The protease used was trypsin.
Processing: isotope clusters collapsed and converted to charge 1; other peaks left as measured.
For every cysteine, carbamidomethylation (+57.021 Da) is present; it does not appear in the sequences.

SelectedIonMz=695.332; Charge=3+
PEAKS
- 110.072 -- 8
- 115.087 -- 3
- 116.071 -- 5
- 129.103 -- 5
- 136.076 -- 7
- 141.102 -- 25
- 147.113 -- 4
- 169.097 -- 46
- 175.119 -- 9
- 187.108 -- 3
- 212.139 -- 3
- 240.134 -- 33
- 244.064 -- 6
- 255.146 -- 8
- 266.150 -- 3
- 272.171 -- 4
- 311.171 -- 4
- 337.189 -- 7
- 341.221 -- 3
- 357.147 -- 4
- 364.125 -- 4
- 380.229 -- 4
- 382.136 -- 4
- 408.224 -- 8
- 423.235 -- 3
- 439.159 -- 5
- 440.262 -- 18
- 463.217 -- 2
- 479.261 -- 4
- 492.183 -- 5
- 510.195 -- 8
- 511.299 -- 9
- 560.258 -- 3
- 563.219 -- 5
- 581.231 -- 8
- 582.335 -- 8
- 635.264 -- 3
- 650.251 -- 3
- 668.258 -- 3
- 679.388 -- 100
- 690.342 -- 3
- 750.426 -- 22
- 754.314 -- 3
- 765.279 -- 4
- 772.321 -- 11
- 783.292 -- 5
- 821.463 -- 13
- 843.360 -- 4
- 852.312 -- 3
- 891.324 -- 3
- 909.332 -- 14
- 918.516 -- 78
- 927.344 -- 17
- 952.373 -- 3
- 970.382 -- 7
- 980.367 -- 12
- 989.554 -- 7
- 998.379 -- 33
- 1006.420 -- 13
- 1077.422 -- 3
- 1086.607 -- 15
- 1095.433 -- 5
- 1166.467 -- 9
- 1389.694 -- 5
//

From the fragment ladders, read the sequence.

The precursor has m/z 695.332 and charge 3+, which gives a neutral mass of 2082.974 Da.

Start at 19.018 (water plus a proton) and follow the y series from the C-terminus:
y1 175.119: +156.101 = R
y2 272.171: +97.052 = P
y4 440.262: +168.091 = possibly A + P (order not shown)
y5 511.299: +71.037 = A
y6 582.335: +71.036 = A
y7 679.388: +97.053 = P
y8 750.426: +71.038 = A
y9 821.463: +71.037 = A
y10 918.516: +97.053 = P
y11 989.554: +71.038 = A
y12 1086.607: +97.053 = P
MH+ - last y ion: 997.37 = an unassigned stretch

b ions: N-terminus first, starting mass one proton (1.007):
b 382.136: +381.129 = an unassigned stretch
b 439.159: +57.023 = G
b 510.195: +71.036 = A
b 581.231: +71.036 = A
b 668.258: +87.027 = S
b 783.292: +115.034 = D
b 927.344: +144.052 = possibly G + S (order not shown)
b 998.379: +71.035 = A
b 1095.433: +97.054 = P
b 1166.467: +71.034 = A

Partial sequence: [gap 381.129]GAASD[gap 144.052]APAPAAPAA[gap 168.091]PR.

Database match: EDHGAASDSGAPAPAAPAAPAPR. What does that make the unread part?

381.129 Da is EDH, whose residues add up to 381.128.
144.052 Da is SG, whose residues add up to 144.053.
168.091 Da is PA, whose residues add up to 168.090.
Peptide mass: 2082.972 Da (calculated).

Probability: 99%
Fragment matches:
110.072  H immonium
141.102  AP-CO internal
169.097  AP internal
175.119  y1
240.134  APA internal
255.146  y2-NH3
266.150  PAP internal
272.171  y2
311.171  APAA internal
337.189  APAP internal
364.125  b3-H2O
382.136  b3
408.224  PAPAA internal
423.235  y4-NH3
439.159  b4
440.262  y4
479.261  PAAPAA internal
492.183  b5-H2O
510.195  b5
511.299  y5
563.219  b6-H2O
581.231  b6
582.335  y6
650.251  b7-H2O
668.258  b7
679.388  y7
750.426  y8
765.279  b8-H2O
783.292  b8
821.463  y9
852.312  b9-H2O
909.332  b10-H2O
918.516  y10
927.344  b10
970.382  a11
980.367  b11-H2O
989.554  y11
998.379  b11
1077.422  b12-H2O
1086.607  y12
1095.433  b12
1166.467  b13